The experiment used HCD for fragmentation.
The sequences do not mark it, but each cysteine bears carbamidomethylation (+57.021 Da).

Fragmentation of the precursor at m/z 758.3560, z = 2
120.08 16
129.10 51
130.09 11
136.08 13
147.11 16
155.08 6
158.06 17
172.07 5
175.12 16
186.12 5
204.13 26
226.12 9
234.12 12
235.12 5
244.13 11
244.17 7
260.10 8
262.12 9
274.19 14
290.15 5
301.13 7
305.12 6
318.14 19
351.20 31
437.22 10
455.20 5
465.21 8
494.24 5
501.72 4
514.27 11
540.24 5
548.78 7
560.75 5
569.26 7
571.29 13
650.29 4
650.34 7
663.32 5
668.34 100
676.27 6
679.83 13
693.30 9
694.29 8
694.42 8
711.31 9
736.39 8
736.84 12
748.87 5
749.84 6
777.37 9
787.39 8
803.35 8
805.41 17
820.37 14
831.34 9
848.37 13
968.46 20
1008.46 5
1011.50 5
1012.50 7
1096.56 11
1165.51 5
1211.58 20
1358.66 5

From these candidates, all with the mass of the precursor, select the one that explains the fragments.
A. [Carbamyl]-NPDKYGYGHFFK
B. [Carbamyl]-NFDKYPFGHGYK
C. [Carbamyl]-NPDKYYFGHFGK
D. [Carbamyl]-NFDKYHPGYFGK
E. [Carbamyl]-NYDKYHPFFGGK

Chosen: D ([Carbamyl]-NFDKYHPGYFGK). Matched fragment ions of the b and y series: 4 for A, 11 for B, 7 for C, 18 for D and 5 for E.

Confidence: 0.99
Peak identities:
- immonium F, 120.08
- y1-18, 129.10
- y1-17, 130.09
- immonium Y, 136.08
- y1, 147.11
- internal PG, 155.08
- b1, 158.06
- y2-18, 186.12
- y2, 204.13
- internal HP, 235.12
- internal DK, 244.13
- internal YH, 301.13
- b2, 305.12
- internal PGY, 318.14
- y3, 351.20
- internal YHPG, 455.20
- internal PGYF, 465.21
- b8^2+, 501.72
- y4, 514.27
- y9^2+, 548.78
- y5, 571.29
- y6, 668.34
- y11^2+, 679.83
- b5-18, 693.30
- b5-17, 694.29
- b5, 711.31
- prec-17^2+, 749.84
- a6, 820.37
- b6-17, 831.34
- b6, 848.37
- y8, 968.46
- y9, 1096.56
- b9, 1165.51
- y10, 1211.58
- y11, 1358.66